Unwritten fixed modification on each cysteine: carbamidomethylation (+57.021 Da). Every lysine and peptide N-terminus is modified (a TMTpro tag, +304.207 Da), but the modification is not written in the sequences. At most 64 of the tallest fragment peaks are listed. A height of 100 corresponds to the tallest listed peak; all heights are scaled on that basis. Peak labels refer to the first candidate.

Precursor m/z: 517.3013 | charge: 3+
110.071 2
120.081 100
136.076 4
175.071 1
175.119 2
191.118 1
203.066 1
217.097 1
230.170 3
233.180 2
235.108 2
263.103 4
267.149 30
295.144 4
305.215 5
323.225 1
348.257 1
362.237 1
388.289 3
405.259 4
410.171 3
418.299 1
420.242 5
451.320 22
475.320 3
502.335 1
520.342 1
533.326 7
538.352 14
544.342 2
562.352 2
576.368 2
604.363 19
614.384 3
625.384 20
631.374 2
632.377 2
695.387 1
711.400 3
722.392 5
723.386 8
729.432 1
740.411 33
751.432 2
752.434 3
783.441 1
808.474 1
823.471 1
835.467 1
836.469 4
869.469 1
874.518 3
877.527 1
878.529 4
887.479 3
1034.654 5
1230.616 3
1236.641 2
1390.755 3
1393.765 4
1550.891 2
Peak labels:
y1	451.320
y2	614.384
b1	420.242
b2	533.326
b3	604.363
b4	751.432
y3-NH3	711.400
a3	576.368
imm F	120.081
imm Y	136.076
tag ion	305.215
Best hit: DLAFANYK
Confidence: firm, 99%
Elemental formula: C60[13C]14H114N12[15N]4O19
Calculated monoisotopic mass: 1548.8797 Da
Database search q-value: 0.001
Precursor neutral mass: 1548.882 Da

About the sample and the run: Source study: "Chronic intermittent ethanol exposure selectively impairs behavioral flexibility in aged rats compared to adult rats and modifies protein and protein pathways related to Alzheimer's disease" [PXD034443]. Sample organism: Rattus norvegicus. Conditions of this sample: material: hippocampus; time: aged (70 weeks old at start); tmt mix: ethanol gavage and water gavage rats; fraction: 9. Protease used: trypsin. Source instrument: Q Exactive HF.